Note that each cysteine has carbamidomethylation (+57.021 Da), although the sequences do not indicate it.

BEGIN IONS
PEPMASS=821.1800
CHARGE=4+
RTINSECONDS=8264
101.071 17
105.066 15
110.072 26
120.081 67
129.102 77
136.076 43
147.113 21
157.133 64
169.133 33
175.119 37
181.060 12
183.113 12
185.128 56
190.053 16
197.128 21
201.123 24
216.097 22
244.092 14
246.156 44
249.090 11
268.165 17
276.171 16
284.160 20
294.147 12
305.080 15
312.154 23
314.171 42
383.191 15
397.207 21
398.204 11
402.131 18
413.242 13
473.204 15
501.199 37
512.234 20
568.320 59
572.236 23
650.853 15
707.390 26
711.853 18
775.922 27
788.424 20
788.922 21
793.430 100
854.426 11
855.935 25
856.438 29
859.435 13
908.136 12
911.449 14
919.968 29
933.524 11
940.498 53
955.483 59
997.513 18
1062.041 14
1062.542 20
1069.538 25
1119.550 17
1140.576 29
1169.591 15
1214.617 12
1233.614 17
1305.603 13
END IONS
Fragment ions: immonium F at 120.081; a2 at 157.133; y16^2 at 955.483; b2 at 185.128; y2 at 246.156; b3 at 314.171; y1 at 175.119; y14^2 M+1 at 856.438; y15^2 at 919.968; y13^2 at 775.922; immonium H at 110.072; y12^2 at 707.390; y14^2 at 855.935; y18^2 M+1 at 1062.542; immonium Q at 101.071; y19^2 at 1119.550; y11^2 at 650.853; y15-NH3^2 at 911.449; y18^2 at 1062.041; b4 at 413.242
Likeliest peptide: ALEVFKQQVDNVAQCHIQLAQSLREEAR isolated at M+1
Assignment confidence: good
PTMs: only the fixed ones
Formula: C140H230N44O45S
Explained intensity: 38%
Backbone bonds with an ion: 13 of 27
Protein: Proline-serine-threonine phosphatase-interacting protein 2 (PSTPIP2, Q9H939)
Observed mass: 3280.691 Da (M+1 peak)
Residues the ladder does not order: A1-L2, F5-V9, N11-V12, Q18-E26

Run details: The biological source of the sample is Homo sapiens. Conditions of this sample: material: peripheral blood mononuclear cells; treatment: inflammatory stimulation plus dexamethasone; extract: cytoplasmic proteins. Peptides were produced with trypsin as the protease. Dissociation method: HCD.